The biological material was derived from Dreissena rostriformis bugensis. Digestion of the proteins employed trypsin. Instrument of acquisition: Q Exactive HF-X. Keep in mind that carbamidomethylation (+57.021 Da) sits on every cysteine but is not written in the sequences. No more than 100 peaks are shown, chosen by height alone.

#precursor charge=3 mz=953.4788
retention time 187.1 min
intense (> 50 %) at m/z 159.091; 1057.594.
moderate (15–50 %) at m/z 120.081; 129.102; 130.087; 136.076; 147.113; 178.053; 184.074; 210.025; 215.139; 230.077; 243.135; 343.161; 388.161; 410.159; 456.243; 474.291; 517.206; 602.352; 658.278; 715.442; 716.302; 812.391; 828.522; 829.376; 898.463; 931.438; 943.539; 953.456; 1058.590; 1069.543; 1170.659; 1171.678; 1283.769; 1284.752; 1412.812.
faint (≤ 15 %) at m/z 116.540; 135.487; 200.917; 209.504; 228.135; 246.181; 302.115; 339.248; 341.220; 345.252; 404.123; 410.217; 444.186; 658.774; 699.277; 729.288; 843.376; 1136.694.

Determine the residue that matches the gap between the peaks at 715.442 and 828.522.
Peak-to-peak difference 113.080; matches leucine or isoleucine (L/I), residue mass 113.084.

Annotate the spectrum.
- y1, 147.113
- y2, 246.181
- y3, 345.252
- y4, 474.291
- y5, 602.352
- y6, 715.442
- y7, 828.522
- y8, 943.539
- y9, 1057.594
- y10, 1170.659
- y11, 1283.769
- y12, 1412.812
- b3, 388.161
- b4, 517.206
- b6, 716.302
- b7, 829.376
- y1-H2O, 129.102
- y1-NH3, 130.087
- b2-H2O, 184.074
- b6-NH3, 699.277
- int(TL), 215.139
- int(IN), 228.135
- int(ND), 230.077
- int(LE), 243.135
- int(LIN), 341.220
- int(IND), 343.161
- int(CDQ), 404.123
- int(WEQ), 444.186
- int(LIND), 456.243
- immonium W, 159.091
- y9 M+1, 1058.590

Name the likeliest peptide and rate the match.
NSWEQALCDQTLELINDLIQEVVK (0.99)

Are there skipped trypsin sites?
No missed sites.

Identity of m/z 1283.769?
Assignment for m/z 1283.769: y11, i.e. the last 11 residues (LINDLIQEVVK), charge 1+.